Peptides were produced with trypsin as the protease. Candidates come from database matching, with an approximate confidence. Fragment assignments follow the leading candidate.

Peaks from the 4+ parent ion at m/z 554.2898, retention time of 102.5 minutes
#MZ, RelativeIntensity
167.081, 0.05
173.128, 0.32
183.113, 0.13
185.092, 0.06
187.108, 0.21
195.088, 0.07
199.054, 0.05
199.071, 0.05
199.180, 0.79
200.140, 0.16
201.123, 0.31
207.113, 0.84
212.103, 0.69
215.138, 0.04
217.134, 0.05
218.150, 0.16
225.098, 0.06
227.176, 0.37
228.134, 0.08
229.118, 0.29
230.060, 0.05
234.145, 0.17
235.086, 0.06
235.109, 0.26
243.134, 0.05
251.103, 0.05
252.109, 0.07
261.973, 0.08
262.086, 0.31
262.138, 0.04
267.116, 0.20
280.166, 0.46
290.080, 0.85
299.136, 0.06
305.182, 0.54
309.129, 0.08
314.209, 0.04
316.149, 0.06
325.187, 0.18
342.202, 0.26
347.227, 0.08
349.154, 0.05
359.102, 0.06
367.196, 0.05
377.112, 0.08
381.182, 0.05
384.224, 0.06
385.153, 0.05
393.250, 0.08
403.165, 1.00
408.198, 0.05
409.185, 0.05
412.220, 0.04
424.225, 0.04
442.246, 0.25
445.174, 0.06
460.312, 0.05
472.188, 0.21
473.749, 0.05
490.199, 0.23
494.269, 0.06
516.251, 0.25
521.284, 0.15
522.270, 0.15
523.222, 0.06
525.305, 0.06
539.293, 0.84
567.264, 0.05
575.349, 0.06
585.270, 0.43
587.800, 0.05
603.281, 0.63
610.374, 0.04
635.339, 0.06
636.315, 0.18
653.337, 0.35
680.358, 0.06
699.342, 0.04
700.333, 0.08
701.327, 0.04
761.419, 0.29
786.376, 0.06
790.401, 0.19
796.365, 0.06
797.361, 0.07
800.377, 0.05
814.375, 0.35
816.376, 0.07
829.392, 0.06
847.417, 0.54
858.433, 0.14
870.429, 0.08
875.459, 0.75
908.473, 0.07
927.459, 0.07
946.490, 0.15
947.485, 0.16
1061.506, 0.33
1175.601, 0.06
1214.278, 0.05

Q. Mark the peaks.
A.
y2: 218.150
y3: 305.182
y4: 442.246
y5: 539.293
y6: 653.337
y7: 790.401
y8: 847.417
y9: 946.490
y9++: 473.749
y10: 1061.506
y11++: 587.800
b2: 290.080
b3: 403.165
b4: 516.251
b5: 603.281
b6: 700.333
b7: 814.375
b8: 927.459
y2-H2O: 200.140
y2-NH3: 201.123
y4-H2O: 424.225
y5-H2O: 521.284
y5-NH3: 522.270
y6-NH3: 636.315
y12-H2O++: 635.339
b3-H2O: 385.153
b5-H2O: 585.270
b7-H2O: 796.365
a2: 262.086
int(SP-H2O): 167.081
int(SP): 185.092
int(GH): 195.088
int(LL-CO): 199.180
int(PN): 212.103
int(EL-CO): 215.138
int(HS): 225.098
int(LL): 227.176
int(NI): 228.134
int(ID): 229.118
int(EL): 243.134
int(HN): 252.109
int(SPN): 299.136
int(GHN): 309.129
int(LLS): 314.209
int(PNI): 325.187
int(LID): 342.202
int(VGHN): 408.198
int(DVGH): 409.185
int(LSPN): 412.220
y9 13C: 947.485

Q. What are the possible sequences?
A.
#1 C(+57.02)ELLSPNILIDVGHNPHSAK: near certain

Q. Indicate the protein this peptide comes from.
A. Dihydrofolate synthase/folylpolyglutamate synthase (RGC53_03910, A0AAW8XCW2, Helicobacter pylori), residues 275 to 294; the same sequence is also encoded elsewhere (other genes: 30).

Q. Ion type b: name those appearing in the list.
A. b2, b3, b4, b5, b6, b7 and b8.

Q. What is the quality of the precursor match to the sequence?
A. Taking 554.2888 as the calculated m/z, the error equals +1.7 ppm.